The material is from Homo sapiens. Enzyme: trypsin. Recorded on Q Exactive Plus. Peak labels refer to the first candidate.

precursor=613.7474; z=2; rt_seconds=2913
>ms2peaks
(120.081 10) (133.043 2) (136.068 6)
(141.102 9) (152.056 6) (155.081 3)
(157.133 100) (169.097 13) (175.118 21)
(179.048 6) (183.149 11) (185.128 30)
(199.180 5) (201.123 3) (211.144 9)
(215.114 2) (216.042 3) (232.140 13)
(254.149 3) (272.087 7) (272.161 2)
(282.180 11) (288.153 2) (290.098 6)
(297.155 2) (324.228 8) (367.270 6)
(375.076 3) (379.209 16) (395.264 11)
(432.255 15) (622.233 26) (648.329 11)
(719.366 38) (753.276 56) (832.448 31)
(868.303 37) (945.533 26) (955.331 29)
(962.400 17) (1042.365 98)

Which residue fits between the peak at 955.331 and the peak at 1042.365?
Subtraction gives 87.034, which matches the residue mass of serine (S) (87.032).

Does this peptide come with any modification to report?
Yes. On the peptide: phosphorylation on Y7.

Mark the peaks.
120.081 [F immonium] | 157.133 [a2] | 175.118 [y1] | 185.128 [b2] | 201.123 [int. IS] | 215.114 [y2-NH3] | 216.042 [Y(ph) immonium] | 232.140 [y2] | 254.149 [b3-H2O] | 272.087 [int. SSD-H2O] | 272.161 [b3] | 288.153 [int. ISS] | 290.098 [int. SSD] | 375.076 [int. MY(+79.97)] | 379.209 [y3] | 622.233 [y4] | 753.276 [y5] | 868.303 [y6] | 955.331 [y7] | 1042.365 [y8]

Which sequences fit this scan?
AISSDMY(+79.97)FGR, almost certain

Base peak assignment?
That peak, m/z 157.133, is a2: the first 2 residues (AI), charge 1+, minus CO.

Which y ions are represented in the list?
y1, y2, y3, y4, y5, y6, y7 and y8.